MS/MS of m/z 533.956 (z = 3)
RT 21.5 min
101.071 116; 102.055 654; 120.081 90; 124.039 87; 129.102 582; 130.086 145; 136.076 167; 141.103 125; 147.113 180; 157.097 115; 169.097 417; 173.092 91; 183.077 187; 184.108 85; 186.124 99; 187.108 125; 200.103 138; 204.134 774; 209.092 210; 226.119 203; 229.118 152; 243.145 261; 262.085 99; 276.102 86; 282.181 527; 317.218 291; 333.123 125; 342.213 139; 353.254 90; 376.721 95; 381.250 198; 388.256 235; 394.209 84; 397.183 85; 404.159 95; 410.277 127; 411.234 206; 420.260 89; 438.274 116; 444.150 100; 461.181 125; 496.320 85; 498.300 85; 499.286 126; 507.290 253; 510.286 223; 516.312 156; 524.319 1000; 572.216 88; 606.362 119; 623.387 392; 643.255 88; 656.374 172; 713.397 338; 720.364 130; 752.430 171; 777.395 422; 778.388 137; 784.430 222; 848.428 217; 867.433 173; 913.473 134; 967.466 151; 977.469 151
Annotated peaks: 147.113 is y_1, 204.134 is y_2, 317.218 is y_3, 388.256 is y_4, 516.312 is y_5, 720.364 is y_7, 777.395 is y_8, 848.428 is y_9, 977.469 is y_10, 243.145 is b_2, 411.234 is b_4, 524.319 is b_5, 623.387 is b_6, 752.430 is b_7, 376.721 is b_7^2, 129.102 is y_1-H2O, 130.086 is y_1-NH3, 186.124 is y_2-H2O, 187.108 is y_2-NH3, 499.286 is y_5-NH3, 656.374 is y_7-CH4SO, 713.397 is y_8-CH4SO, 784.430 is y_9-CH4SO, 913.473 is y_10-CH4SO, 226.119 is b_2-NH3, 394.209 is b_4-NH3, 507.290 is b_5-NH3, 606.362 is b_6-NH3, 496.320 is a_5, 141.103 is PA-CO internal, 169.097 is PA internal, 200.103 is QA internal, 229.118 is VE internal, 262.085 is GGM(+15.99) internal, 276.102 is M(+15.99)Q internal, 282.181 is PAI internal, 333.123 is GM(+15.99)Q internal, 381.250 is PAIV internal, 404.159 is GM(+15.99)QA internal, 410.277 is KPAI internal, 101.071 is Q immonium, 102.055 is E immonium
Likeliest peptide: NKPAIVEAGGM(+15.99)QALGK - very high
Modifications: oxidation on M11; Chemical formula: C68H118N20O22S; Calculated monoisotopic mass: 1598.8450 Da; Share of listed intensity explained: 79%; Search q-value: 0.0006; Observed mass: 1598.846 Da; Termini: one end was not made by the enzyme

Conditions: Protein cleavage by trypsin. The mass spectrometer used was Orbitrap Exploris 240, with HCD as the fragmentation method.